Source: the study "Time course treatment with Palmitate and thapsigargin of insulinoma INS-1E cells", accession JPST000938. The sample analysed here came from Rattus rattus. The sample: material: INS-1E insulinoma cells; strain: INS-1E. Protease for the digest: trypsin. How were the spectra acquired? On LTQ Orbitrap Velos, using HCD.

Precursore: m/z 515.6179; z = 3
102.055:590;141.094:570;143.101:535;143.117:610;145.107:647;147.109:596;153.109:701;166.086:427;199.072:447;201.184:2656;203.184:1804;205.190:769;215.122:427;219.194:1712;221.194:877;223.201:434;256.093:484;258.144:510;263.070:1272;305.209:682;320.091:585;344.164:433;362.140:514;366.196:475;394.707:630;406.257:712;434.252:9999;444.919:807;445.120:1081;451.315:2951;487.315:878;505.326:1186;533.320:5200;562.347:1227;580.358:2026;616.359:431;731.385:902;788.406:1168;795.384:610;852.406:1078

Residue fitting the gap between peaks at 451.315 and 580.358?
The step is 129.043; glutamate (E) has residue mass 129.043 and matches it.

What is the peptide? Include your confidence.
(+304.21)-EVM(+15.99)DGLEK(+304.21)
Assignment confidence: high, 99%

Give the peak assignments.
{"451.315": "y1", "580.358": "y2", "434.252": "b1", "533.320": "b2", "795.384": "b4", "852.406": "b5", "562.347": "y2-18", "616.359": "b3-64", "731.385": "b4-64", "788.406": "b5-64", "406.257": "a1", "505.326": "a2", "263.070": "M(+15.99)D internal", "320.091": "M(+15.99)DG internal", "362.140": "VM(+15.99)D internal", "102.055": "imm. E", "305.209": "whole tag"}

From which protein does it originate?
DNA mismatch repair protein Msh2 (Msh2, P54275, Rattus norvegicus), residues 483 to 490.

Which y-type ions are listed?
y1 and y2.

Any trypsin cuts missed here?
It has none.

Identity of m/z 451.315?
Ion: y1. m/z: 451.315. Corresponds to the last residue (K), charge 1+.